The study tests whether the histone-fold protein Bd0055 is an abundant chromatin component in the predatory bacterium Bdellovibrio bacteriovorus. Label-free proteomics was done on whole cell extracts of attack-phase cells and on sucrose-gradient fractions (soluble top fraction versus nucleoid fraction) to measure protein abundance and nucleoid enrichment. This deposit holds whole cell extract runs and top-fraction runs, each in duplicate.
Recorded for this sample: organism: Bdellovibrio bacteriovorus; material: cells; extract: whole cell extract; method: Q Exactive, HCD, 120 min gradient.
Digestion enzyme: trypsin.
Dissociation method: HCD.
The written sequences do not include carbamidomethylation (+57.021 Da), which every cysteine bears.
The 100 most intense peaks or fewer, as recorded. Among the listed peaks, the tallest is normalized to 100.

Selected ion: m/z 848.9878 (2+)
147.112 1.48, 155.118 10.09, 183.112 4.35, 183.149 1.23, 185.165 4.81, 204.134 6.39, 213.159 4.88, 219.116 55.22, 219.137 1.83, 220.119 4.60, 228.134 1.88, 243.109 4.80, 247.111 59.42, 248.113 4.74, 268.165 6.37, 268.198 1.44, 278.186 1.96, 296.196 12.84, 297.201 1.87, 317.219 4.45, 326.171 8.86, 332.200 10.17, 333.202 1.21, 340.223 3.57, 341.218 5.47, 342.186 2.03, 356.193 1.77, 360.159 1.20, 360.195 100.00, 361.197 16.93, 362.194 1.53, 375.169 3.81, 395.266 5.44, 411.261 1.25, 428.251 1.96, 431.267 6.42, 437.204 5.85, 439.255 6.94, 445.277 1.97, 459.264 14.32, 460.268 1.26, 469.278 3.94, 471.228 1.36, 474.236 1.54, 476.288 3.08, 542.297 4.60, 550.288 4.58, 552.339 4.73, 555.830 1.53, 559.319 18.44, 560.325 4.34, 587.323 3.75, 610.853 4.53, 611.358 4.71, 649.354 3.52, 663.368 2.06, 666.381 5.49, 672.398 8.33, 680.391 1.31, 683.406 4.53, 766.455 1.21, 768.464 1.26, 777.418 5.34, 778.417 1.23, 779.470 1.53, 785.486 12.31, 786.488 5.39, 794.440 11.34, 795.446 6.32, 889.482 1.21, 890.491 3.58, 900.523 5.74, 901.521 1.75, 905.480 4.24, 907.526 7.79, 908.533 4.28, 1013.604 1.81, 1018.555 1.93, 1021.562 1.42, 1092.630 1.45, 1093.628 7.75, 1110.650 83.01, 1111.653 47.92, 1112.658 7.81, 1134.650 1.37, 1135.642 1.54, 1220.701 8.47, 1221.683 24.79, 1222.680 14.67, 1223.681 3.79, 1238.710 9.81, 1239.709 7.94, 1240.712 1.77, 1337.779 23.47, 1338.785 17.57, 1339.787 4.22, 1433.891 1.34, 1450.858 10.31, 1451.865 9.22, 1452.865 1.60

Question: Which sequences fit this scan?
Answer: M[+15.9949]VIVQPLDLLNQIGK
Probability: 99%

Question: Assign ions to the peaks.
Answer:
ion	m/z
y1 +K	147.11
y2 +G	204.13
y3 +I	317.22
y4 +Q	445.28
y5 +N	559.32
y6 +L	672.40
y7 +L	785.49
y8 +D	900.52
y9 +L	1013.60
y10 +P	1110.65
y10^2	555.83
y11 +Q	1238.71
y12 +V	1337.78
y13 +I	1450.86
b2 +M[+15.9949]V	247.11
b3 +I	360.20
b4 +V	459.26
b5 +Q	587.32
y4-17	428.25
y5-17	542.30
y7-17	768.46
y10-17	1093.63
y11-18	1220.70
y11-17	1221.68
y11-18^2	610.85
b2-64	183.11
b3-64	296.20
b3-18	342.19
b4-64	395.27
a2	219.12
a3	332.20
a4	431.27
int. VI-28	185.17
int. VI	213.16
int. VQ	228.13
int. NQ	243.11
int. PLD	326.17
int. IVQ	341.22
int. LNQ	356.19
int. PLDL	439.26
int. LLNQ	469.28
int. PLDLL	552.34
int. PLDLLN	666.38
a2 iso1	220.12
b2 iso1	248.11
b3-64 iso1	297.20
a3 iso1	333.20
b3 iso1	361.20
b4 iso1	460.27
y5 iso1	560.33
y11-18^2 iso1	611.36
y7 iso1	786.49
y8 iso1	901.52
y10 iso1	1111.65
y10 iso2	1112.66
y11-17 iso1	1222.68
y11-17 iso2	1223.68
y11 iso1	1239.71
y11 iso2	1240.71
y12 iso1	1338.79
y12 iso2	1339.79
y13 iso1	1451.87
y13 iso2	1452.87

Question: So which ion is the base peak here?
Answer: Identity of m/z 360.195: b3 - the first 3 residues (MVI), charge 1+.